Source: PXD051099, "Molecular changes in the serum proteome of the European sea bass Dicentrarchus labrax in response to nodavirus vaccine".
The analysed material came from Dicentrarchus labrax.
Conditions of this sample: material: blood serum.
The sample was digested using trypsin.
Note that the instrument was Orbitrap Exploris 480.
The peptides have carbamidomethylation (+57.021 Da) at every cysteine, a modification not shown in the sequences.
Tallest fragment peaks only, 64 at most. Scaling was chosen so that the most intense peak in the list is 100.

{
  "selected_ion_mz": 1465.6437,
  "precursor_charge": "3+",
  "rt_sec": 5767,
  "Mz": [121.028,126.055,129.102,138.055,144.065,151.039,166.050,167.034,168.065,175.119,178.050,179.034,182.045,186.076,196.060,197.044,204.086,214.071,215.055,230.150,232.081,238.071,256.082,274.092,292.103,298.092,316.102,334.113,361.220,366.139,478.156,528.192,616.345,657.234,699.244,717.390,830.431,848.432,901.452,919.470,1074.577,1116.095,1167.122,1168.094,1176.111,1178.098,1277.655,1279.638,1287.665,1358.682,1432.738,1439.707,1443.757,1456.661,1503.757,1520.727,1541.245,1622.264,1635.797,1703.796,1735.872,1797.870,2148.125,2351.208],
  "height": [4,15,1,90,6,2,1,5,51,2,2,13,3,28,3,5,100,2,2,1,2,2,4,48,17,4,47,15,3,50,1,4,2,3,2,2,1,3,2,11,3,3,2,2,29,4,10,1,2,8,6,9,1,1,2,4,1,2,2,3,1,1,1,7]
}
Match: KTLSWTMAPSALGVMN[Glycan:HexNAc5Hex4NeuAc2]VSVR with an M+1 precursor
Confidence in the match: 0.90
Other candidates: n/a
PTMs: an N-glycan of composition HexNAc5Hex4NeuAc2 on N16; Formula: C180H297N33O88S2; Monoisotopic mass: 4392.9221 Da; Explained intensity: 75%; Bond coverage: 9 of 19
Interpreted peaks: 175.12 = y1 +R, 361.22 = y3 +SV, 230.15 = b2 +KT, 616.35 = b5 +LSW, 717.39 = b6 +T, 848.43 = b7 +M, 919.47 = b8 +A, 1287.67 = b12, 1443.76 = b14 +GV, 830.43 = b7-H2O, 901.45 = b8-H2O, 138.06 = HexNAc fragment oxonium, 144.07 = HexNAc fragment oxonium, 168.07 = HexNAc-2H2O oxonium, 186.08 = HexNAc-H2O oxonium, 204.09 = HexNAc oxonium, 274.09 = NeuAc-H2O oxonium, 292.10 = NeuAc oxonium, 366.14 = HexHexNAc oxonium, 528.19 = Hex2HexNAc oxonium, 657.23 = HexHexNAcNeuAc oxonium, 1074.58 = Y0++, 1176.11 = Y1++, 1277.66 = Y2++, 1358.68 = Y3++, 1439.71 = Y4++, 1520.73 = Y5++, 2148.13 = Y0, 2351.21 = Y1